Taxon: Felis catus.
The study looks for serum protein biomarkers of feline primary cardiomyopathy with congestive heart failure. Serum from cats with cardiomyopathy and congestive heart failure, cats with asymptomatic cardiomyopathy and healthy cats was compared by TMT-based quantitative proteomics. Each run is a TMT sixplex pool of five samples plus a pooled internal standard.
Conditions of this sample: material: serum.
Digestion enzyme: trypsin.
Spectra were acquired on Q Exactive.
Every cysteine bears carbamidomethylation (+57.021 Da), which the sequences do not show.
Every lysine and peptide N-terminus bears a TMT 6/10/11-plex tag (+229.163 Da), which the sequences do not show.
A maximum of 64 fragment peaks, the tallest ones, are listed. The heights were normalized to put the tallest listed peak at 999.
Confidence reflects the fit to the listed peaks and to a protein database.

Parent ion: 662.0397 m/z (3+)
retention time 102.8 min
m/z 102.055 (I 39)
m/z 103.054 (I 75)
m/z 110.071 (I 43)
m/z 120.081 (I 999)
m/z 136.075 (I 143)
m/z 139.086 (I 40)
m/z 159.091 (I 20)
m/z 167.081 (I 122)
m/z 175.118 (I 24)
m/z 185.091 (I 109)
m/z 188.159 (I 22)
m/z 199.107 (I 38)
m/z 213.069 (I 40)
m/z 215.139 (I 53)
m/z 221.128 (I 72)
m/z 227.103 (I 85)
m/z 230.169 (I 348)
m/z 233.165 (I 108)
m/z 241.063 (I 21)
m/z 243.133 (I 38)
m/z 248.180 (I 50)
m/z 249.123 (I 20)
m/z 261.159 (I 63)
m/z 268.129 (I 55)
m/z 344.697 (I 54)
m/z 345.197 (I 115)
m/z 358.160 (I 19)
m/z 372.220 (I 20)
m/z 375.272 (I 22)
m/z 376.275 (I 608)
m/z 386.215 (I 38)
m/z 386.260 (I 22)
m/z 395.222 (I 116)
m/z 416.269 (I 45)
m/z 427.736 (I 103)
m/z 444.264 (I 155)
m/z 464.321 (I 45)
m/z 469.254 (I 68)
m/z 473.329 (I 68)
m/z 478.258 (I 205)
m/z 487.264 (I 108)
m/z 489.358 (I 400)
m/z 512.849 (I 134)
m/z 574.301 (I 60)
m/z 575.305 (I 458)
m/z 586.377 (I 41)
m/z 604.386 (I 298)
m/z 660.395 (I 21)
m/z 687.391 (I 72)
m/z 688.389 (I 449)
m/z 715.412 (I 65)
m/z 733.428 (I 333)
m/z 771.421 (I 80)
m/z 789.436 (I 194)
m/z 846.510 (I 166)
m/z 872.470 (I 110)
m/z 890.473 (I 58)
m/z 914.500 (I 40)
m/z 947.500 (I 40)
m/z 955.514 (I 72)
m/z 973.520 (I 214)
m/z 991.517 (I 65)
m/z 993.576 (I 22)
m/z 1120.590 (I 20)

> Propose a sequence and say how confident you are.
DVMLTTTFLEDIK [confident]

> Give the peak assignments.
102.055 immonium E; 120.081 immonium F; 215.139 int(LT); 221.128 int(TF-CO); 230.169 tag ion; 233.165 int(FL-CO); 243.133 int(LE); 249.123 int(TF); 261.159 int(FL); 345.197 b1; 358.160 int(LED); 376.275 y1; 416.269 a2; 444.264 b2; 489.358 y2; 575.305 b3; 586.377 y3-H2O; 604.386 y3; 660.395 a4; 688.389 b4; 715.412 y4-H2O; 733.428 y4; 771.421 b5-H2O; 789.436 b5; 846.510 y5; 872.470 b6-H2O; 973.520 b7-H2O; 993.576 y6; 1120.590 b8-H2O

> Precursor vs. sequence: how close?
Since the calculated m/z is 662.0407, the error works out to -1.6 ppm.

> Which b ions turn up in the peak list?
b1, b2, b3, b4 and b5.

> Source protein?
Complement component C9 (C9, A0ABI8A5A3), residues 317 to 329.

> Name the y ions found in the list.
y1, y2, y3, y4, y5 and y6.